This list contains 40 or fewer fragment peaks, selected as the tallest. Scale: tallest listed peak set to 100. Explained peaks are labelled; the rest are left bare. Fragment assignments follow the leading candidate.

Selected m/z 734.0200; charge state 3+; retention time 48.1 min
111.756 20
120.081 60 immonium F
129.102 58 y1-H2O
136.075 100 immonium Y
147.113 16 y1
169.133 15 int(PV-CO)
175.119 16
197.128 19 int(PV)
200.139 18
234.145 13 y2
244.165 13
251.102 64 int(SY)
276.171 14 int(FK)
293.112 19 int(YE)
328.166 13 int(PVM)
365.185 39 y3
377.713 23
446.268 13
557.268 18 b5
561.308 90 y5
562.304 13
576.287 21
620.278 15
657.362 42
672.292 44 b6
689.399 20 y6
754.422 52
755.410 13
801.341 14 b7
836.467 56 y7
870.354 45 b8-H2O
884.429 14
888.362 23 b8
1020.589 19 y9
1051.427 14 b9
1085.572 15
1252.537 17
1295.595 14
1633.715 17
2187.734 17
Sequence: RDGIDDESYEAIFKPVMSK - 0.90
PTMs: none
Elemental formula: C96H150N24O33S
Calculated mass: 2199.0518 Da
Mass error: -6.2 ppm
Intensity explained: 69%
Cleavages seen: 12 of 18
Protein: Histone deacetylase 1 (HDAC1, Q13547)
Stretches of unproven order: R1-D5, A11-I12, P15-V16

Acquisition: Sample species: Homo sapiens. The peptide ions were fragmented by HCD.